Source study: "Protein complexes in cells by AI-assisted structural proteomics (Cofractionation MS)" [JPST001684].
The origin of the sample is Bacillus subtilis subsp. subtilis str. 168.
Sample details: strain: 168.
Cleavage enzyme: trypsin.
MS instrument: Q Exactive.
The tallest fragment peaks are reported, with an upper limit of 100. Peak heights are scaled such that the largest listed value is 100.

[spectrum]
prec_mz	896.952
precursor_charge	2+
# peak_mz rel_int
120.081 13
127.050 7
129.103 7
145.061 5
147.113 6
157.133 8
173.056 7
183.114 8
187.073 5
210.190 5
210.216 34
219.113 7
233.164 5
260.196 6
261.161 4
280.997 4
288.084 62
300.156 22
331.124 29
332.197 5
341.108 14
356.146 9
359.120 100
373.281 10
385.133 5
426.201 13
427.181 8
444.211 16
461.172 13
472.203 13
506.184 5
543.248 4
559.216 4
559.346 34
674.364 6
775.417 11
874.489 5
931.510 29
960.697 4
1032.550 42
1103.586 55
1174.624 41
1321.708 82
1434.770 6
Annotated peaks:
359.120,b4
1321.708,y13
288.084,b3
1103.586,y11
1032.550,y10
1174.624,y12
559.346,y5
931.510,y9
331.124,a4
300.156,internal DAI
444.211,a5
341.108,b4-18
120.081,Imm-F
472.203,b5
775.417,y7
373.281,y3
219.113,internal FA
129.103,y1-18
173.056,b2
260.196,y2
674.364,y6
1434.770,y14
147.113,y1
187.073,internal DA
874.489,y8
233.164,internal IF-28
145.061,a2
332.197,internal AIF
261.161,internal IF
ID: GDDAIFAATGVTDGELLK
How sure: 99%
Next best: none
Formula: C78H125N19O29 | Theoretical neutral mass: 1791.8891 Da | Share of listed intensity explained: 83% | Bond coverage: 15 of 17 | Source protein: Fructose-1,6-bisphosphatase class 2 (glpX, Q03224) | Residues: 262-279 | Taxon: Bacillus subtilis